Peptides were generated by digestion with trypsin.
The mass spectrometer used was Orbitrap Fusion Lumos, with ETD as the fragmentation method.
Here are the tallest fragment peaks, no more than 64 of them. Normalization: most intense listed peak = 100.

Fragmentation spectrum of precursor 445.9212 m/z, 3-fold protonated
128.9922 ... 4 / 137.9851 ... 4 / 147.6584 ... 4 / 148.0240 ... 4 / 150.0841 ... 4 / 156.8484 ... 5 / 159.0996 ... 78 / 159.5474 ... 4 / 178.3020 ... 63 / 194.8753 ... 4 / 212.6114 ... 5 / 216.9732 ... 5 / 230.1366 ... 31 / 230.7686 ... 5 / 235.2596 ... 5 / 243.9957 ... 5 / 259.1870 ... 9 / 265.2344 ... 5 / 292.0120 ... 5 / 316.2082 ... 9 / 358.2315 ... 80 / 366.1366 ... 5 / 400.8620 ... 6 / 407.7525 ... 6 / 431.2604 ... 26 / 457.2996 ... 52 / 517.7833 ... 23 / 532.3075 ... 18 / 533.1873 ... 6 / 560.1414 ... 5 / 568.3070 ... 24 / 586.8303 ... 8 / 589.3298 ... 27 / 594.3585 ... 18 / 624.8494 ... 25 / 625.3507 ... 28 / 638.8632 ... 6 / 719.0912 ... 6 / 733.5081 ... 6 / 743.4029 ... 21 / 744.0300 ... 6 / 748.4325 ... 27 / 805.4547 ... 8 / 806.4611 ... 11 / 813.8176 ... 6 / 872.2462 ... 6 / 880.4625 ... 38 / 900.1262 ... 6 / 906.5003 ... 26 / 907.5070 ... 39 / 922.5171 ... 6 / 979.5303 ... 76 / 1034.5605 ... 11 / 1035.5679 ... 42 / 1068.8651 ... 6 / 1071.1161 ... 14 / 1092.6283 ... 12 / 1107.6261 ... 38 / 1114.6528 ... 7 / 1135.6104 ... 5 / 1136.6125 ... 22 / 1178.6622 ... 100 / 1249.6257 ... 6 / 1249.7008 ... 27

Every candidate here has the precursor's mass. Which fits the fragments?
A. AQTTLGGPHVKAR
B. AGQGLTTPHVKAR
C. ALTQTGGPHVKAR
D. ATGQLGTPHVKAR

Answer: C
The counts of c and z ions that match are 15 for A, 12 for B, 21 for C and 11 for D.

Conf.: almost certain
Assigned peaks:
  1178.6622 c(12)
  358.2315 z(3)
  159.0996 z(1)
  979.5303 c(10)
  457.2996 z(4)
  1035.5679 z(10)+H
  907.5070 z(9)+H
  880.4625 c(9)
  1107.6261 c(11)
  230.1366 z(2)
  625.3507 z(12)(2+) isotope
  589.3298 c(6)
  1249.7008 z(12)+H
  748.4325 z(7)
  906.5003 z(9)
  431.2604 c(4)
  624.8494 z(12)(2+)
  568.3070 z(11)(2+)
  517.7833 z(10)(2+)
  1136.6125 z(11)+H
  743.4029 c(8)
  594.3585 z(5)
  532.3075 c(5)
  806.4611 z(8)+H
  1034.5605 z(10)
  805.4547 z(8)
  922.5171 y(9)
  1135.6104 z(11)